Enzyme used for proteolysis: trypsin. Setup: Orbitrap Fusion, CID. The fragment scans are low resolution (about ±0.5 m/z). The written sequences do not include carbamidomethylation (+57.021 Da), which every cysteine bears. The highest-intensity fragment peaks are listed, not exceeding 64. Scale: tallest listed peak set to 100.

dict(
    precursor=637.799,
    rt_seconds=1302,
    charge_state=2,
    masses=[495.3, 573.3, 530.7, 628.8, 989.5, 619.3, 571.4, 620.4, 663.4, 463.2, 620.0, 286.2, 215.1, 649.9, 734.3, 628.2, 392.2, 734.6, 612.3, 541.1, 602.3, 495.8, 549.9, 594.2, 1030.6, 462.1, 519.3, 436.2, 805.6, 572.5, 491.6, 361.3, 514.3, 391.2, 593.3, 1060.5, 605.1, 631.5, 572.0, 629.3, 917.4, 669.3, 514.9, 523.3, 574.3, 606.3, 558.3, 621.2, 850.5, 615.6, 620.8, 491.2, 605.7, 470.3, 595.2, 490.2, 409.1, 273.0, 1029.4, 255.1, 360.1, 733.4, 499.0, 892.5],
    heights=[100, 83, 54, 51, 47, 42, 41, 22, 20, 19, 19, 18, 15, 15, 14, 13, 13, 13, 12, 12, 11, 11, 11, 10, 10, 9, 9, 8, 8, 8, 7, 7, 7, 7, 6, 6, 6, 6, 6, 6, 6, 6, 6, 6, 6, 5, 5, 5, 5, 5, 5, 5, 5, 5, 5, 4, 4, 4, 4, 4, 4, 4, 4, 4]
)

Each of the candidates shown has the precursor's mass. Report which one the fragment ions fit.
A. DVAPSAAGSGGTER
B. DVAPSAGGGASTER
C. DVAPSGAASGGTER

Choice A, DVAPSAAGSGGTER. Compare the matched b and y ions: 17 for A, 12 for B and 13 for C.

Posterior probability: 99%
Fragment ions: 215.1: b2 | 286.2: b3 | 462.1: y4 | 470.3: b5 | 495.3: y11^2 | 519.3: y5 | 523.3: b6-18 | 530.7: y12^2 | 541.1: b6 | 571.4: y13-18^2 | 594.2: b7-18 | 595.2: b7-18 13C | 612.3: b7 | 628.8: prec-18^2 | 663.4: y7 | 669.3: b8 | 734.3: y8 | 805.6: y9 | 892.5: y10 | 989.5: y11 | 1060.5: y12